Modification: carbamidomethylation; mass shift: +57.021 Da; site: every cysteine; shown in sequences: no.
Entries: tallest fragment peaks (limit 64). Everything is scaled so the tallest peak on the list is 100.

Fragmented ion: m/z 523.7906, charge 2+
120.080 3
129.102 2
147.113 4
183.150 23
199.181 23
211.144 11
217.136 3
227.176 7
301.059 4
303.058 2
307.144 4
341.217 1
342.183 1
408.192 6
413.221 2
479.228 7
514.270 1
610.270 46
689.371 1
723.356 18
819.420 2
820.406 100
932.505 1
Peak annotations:
| m/z | ion |
|---|---|
| 129.102 | y1-H2O |
| 147.113 | y1 |
| 183.150 | internal LP-CO |
| 199.181 | a2 |
| 211.144 | internal LP |
| 227.176 | b2 |
| 307.144 | y2 |
| 342.183 | internal PIM |
| 408.192 | y3 |
| 413.221 | internal PIMA |
| 479.228 | y4 |
| 514.270 | internal PIMAT |
| 610.270 | y5 |
| 723.356 | y6 |
| 820.406 | y7 |
Proposed peptide: LLPIMATCK
P(correct): 0.99
PTMs: only the fixed ones | Chemical formula: C46H83N11O12S2 | Theoretical neutral mass: 1045.5664 Da

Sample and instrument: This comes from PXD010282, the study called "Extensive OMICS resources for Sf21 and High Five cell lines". The study covers Spodoptera frugiperda and Trichoplusia ni. The sample: strain: High Five; material: cells; extract: tryptic peptides, high pH reversed-phase prefractionated; method: MaxQuant Andromeda peak list, HCD FTMS. Digestion: trypsin. Fragment m/z values are singly charged equivalents where a charge could be assigned, and as recorded otherwise.